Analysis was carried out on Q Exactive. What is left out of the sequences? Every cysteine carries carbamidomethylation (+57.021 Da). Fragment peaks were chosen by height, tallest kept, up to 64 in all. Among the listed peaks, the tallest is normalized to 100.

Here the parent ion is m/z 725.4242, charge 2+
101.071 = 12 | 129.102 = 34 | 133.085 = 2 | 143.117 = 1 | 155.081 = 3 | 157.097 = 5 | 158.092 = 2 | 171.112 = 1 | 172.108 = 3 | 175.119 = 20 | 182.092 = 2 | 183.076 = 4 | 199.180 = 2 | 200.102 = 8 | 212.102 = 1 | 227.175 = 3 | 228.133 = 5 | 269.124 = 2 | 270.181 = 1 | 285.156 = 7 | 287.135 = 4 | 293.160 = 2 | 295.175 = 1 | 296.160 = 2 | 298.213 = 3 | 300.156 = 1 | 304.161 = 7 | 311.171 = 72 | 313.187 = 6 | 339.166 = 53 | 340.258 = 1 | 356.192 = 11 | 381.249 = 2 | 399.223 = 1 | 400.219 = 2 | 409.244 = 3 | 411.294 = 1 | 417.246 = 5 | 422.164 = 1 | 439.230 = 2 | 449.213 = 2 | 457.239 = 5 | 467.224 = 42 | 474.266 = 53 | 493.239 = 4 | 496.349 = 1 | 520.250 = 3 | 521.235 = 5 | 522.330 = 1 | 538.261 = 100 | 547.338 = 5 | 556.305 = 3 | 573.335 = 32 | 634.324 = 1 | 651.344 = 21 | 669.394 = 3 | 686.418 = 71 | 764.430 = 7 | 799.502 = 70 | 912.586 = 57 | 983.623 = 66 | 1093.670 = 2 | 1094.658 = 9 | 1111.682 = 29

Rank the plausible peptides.
[Ammonia-loss]-QAGVQALILVGLER (confidence 0.99)

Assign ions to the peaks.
{"101.071": "immonium Q", "129.102": "internal-GV-CO", "143.117": "internal-GL-CO", "155.081": "a2", "157.097": "internal-GV", "158.092": "y1-NH3", "171.112": "internal-GL", "172.108": "internal-QA-CO", "175.119": "y1", "183.076": "b2", "199.180": "internal-LI-CO", "200.102": "internal-QA", "212.102": "a3", "227.175": "internal-LI", "228.133": "internal-VQ", "270.181": "internal-LVG", "285.156": "internal-GVQ", "287.135": "y2-NH3", "298.213": "internal-ALI", "300.156": "internal-GLE", "304.161": "y2", "311.171": "a4", "313.187": "internal-QAL", "339.166": "b4", "340.258": "internal-LIL", "356.192": "internal-AGVQ", "399.223": "internal-VGLE", "400.219": "y3-NH3", "411.294": "internal-ALIL", "417.246": "y3", "439.230": "a5", "449.213": "b5-H2O", "457.239": "y4-NH3", "467.224": "b5", "474.266": "y4", "520.250": "b6-H2O", "521.235": "b6-NH3", "538.261": "b6", "547.338": "y10-H2O^2", "556.305": "y5-NH3", "573.335": "y5", "634.324": "b7-NH3", "651.344": "b7", "669.394": "y6-NH3", "686.418": "y6", "764.430": "b8", "799.502": "y7", "912.586": "y8", "983.623": "y9", "1093.670": "y10-H2O", "1094.658": "y10-NH3", "1111.682": "y10"}

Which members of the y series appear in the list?
y1, y2, y3, y4, y5, y6, y7, y8, y9 and y10.

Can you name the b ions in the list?
b2, b4, b5, b6, b7 and b8.

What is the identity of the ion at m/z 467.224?
m/z 467.224 corresponds to b5, i.e. the first 5 residues (QAGVQ), charge 1+.